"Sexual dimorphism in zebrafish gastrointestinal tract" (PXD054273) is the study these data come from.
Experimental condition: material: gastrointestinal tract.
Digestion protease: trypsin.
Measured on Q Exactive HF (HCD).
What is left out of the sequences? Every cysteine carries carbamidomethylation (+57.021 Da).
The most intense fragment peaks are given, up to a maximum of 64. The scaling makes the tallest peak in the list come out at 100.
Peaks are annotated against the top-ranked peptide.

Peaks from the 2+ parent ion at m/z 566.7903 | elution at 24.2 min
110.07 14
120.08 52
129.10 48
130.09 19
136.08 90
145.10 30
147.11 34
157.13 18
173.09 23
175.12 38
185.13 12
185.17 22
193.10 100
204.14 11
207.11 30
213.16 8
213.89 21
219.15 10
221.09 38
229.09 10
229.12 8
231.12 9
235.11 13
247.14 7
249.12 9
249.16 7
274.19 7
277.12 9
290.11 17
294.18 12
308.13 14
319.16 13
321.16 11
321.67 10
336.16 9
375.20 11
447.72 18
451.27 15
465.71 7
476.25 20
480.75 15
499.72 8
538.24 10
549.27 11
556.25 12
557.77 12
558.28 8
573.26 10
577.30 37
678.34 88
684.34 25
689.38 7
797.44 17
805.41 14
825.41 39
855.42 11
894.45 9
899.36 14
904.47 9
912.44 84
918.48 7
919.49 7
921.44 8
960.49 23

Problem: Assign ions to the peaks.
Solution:
147.11	y1 +K
556.25	y4 +DYM
684.34	y5 +K
797.44	y6 +I
960.49	y7 +Y
480.75	y7^2
173.09	b2 +TA
336.16	b3 +Y
855.42	b7
129.10	y1-H2O
130.09	y1-NH3
145.10	a2
558.28	parent-NH3^2
136.08	imm(Y)

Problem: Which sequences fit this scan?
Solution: TAYIKDYMK, probability 99%

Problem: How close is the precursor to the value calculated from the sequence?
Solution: theoretical_mz=566.7890; error=+2.3 ppm.